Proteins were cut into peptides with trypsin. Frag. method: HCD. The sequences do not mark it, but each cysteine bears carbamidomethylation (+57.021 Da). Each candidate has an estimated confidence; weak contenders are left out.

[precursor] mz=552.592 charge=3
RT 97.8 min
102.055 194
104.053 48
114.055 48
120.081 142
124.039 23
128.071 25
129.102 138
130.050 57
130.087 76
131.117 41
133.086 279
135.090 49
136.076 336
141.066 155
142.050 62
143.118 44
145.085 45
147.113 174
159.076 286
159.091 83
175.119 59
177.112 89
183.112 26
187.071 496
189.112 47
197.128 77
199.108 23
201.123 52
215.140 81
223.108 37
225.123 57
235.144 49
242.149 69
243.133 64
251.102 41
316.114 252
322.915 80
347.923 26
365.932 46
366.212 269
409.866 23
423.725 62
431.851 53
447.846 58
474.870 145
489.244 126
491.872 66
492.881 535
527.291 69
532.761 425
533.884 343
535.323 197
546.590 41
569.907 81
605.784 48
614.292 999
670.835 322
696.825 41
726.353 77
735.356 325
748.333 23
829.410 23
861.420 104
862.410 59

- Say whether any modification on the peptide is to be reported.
  None.

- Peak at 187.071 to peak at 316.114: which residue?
  The observed gap, 129.043, agrees with the residue mass of glutamate (E), 129.043.

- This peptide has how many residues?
  14 amino acid residues.

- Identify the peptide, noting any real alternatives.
  GEEIYSMDEGIRTR (confidence 90%)

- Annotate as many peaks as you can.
  - y1, 175.12
- y6 2+, 366.21
- y7 2+, 423.73
- y8 2+, 489.24
- y9 2+, 532.76
- y10 2+, 614.29
- y11 2+, 670.84
- y12 2+, 735.36
- b2, 187.07
- b3, 316.11
- y7-NH3, 829.41
- y10-NH3 2+, 605.78
- y12-H2O 2+, 726.35
- a2, 159.08
- precursor-H2O 3+, 546.59
- internal EI-CO, 215.14
- internal YS-CO, 223.11
- internal EI-H2O, 225.12
- internal EI, 243.13
- internal YS, 251.10
- E immonium, 102.06
- M immonium, 104.05
- Y immonium, 136.08

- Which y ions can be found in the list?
  y1, y6, y7, y8, y9, y10, y11 and y12.

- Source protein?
  Importin-9 (IPO9, Q96P70), residues 885 to 898.

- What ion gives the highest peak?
  The signal at m/z 614.292 corresponds to y10 2+, namely the last 10 residues (YSMDEGIRTR), charge 2+.

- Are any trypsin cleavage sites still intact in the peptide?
  The enzyme failed to cut after R12, giving a count of 1.